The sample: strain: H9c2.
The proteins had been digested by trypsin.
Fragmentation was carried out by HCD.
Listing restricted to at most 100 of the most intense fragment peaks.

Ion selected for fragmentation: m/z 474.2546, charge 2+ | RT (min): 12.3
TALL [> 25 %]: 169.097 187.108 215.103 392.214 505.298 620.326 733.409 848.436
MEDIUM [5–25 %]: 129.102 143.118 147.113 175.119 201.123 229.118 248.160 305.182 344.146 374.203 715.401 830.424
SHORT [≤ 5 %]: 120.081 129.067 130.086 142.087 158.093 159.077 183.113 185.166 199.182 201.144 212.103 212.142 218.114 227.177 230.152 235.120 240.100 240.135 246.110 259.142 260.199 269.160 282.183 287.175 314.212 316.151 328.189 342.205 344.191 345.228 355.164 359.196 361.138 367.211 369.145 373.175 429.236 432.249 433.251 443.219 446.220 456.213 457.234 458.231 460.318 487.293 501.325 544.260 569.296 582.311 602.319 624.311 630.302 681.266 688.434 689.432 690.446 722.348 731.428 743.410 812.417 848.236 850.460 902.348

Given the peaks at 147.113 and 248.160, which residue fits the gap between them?
The gap amounts to 101.047; the matching residue is threonine (T) at residue mass 101.048.

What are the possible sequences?
1. VDIDISGTK, 99%

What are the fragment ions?
| m/z | ion |
|---|---|
| 848.44 | y8 |
| 733.41 | y7 |
| 620.33 | y6 |
| 215.10 | b2 |
| 187.11 | a2 |
| 392.21 | y4 |
| 505.30 | y5 |
| 305.18 | y3 |
| 201.12 | IS internal |
| 229.12 | DI internal |
| 344.15 | DID internal |
| 248.16 | y2 |
| 147.11 | y1 |
| 129.10 | y1-H2O |
| 830.42 | y8-H2O |
| 374.20 | y4-H2O |
| 715.40 | y7-H2O |
| 130.09 | y1-NH3 |
| 602.32 | y6-H2O |
| 487.29 | y5-H2O |
| 443.22 | b4 |
| 429.24 | IDIS internal |
| 287.18 | y3-H2O |
| 230.15 | y2-H2O |
| 316.15 | DIS internal |
| 246.11 | SGT internal |
| 373.18 | DISG internal |
| 183.11 | IS-H2O internal |
| 342.21 | IDI internal |
| 328.19 | b3 |
| 367.21 | y7++ |
| 159.08 | GT internal |